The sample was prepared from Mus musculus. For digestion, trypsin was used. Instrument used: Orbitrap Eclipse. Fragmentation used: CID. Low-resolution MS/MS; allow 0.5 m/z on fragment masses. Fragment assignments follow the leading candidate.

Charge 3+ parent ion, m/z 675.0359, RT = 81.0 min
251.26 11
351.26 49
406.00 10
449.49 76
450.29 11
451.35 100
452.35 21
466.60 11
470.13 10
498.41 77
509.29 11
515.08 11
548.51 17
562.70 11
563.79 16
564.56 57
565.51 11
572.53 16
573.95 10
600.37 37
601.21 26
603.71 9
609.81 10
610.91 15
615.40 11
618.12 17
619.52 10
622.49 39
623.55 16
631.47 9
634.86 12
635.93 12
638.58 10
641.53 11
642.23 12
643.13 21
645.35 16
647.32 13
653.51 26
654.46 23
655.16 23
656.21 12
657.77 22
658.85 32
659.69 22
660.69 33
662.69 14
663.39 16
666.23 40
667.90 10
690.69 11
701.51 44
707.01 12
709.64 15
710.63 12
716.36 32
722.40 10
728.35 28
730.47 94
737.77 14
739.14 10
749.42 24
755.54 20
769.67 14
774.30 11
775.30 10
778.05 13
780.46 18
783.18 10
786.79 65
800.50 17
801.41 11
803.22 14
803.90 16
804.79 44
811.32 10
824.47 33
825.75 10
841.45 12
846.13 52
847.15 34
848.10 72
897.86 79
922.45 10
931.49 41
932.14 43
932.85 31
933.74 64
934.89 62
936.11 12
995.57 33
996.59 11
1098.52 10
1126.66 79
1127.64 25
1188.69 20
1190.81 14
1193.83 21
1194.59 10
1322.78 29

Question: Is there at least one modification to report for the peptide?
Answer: The answer is yes: a TMTpro tag on the N-terminus and a TMTpro tag on K12.

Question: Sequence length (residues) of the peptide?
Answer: Residue count: 12.

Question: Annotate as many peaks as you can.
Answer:
451.35	y1
730.47	b10^2
897.86	y5
1126.66	b7
498.41	b6^2
449.49	y5^2
786.79	y11^2 or b11^2
564.56	y2
701.51	y3
600.37	y8^2
824.47	b4
995.57	b6
1322.78	b9
1127.64	b7 13C
800.50	y4
563.79	b7^2
801.41	y4 13C
565.51	y2 13C
996.59	b6 13C
515.08	y6^2

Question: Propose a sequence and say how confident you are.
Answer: (tmtpro)-FQEDNGMPVHLK(tmtpro)
ID confidence: 0.99
Other possibilities: nothing close